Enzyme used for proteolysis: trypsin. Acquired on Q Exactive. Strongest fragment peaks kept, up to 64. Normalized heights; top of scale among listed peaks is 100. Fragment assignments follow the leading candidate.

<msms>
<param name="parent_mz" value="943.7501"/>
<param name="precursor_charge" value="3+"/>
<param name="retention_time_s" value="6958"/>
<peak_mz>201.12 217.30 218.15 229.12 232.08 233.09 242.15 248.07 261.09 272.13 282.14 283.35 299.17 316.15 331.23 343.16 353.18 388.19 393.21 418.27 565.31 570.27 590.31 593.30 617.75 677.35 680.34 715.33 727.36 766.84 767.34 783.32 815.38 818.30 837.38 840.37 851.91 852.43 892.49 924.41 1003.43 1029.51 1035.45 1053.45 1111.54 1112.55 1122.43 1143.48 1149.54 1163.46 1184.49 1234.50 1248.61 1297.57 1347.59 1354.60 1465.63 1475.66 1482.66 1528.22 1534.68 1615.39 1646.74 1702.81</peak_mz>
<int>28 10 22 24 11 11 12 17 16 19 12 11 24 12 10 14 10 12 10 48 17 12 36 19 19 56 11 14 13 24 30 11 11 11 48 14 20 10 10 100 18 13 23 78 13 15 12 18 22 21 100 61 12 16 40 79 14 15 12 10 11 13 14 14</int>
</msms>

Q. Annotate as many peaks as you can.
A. y_2 +AK 218.15 | y_3 +L 331.23 | y_4 +S 418.27 | y_6 +GD 590.31 | y_7 +S 677.35 | y_8 +C[Carbamidomethyl] 837.38 | y_9 +S 924.41 | y_10 +E 1053.45 | y_11 +M 1184.49 | y_12 +L 1297.57 | y_13 +G 1354.60 | y_14 +Q 1482.66 | b_2 +LD 229.12 | b_3 +N 343.16 | b_5 +LH 593.30 | b_6 +S 680.34 | b_7 +C[Carbamidomethyl] 840.37 | b_8 +Y 1003.43 | b_9 +C[Carbamidomethyl] 1163.46 | b_10 +A 1234.50 | b_10^2 617.75 | b_11 +L 1347.59 | b_13^2 +QG 766.84 | y_10-H2O 1035.45 | y_14-NH3 1465.63 | a_2 201.12 | a_5 565.31 | C[Carbamidomethyl]A internal 232.08 | ME-CO internal 233.09 | LQ internal 242.15 | SC[Carbamidomethyl] internal 248.07 | ME internal 261.09 | LQG internal 299.17 | DSL internal 316.15 | b_13^2+i 767.34

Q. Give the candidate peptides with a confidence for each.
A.
#1 LDNLHSC[Carbamidomethyl]YC[Carbamidomethyl]ALQGLMESC[Carbamidomethyl]SGDSLAK [99%]

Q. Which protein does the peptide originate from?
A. Aspartyl aminopeptidase (dnpep, A0A8C4I9X2), residues 294 to 318.

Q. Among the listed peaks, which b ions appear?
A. b2, b3, b5, b6, b7, b8, b9, b10, b11 and b13.

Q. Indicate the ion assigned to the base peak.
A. Ion y_9 is the peak at m/z 924.41: the last 9 residues (SCSGDSLAK), charge 1+.

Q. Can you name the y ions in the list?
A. y2, y3, y4, y6, y7, y8, y9, y10, y11, y12, y13 and y14.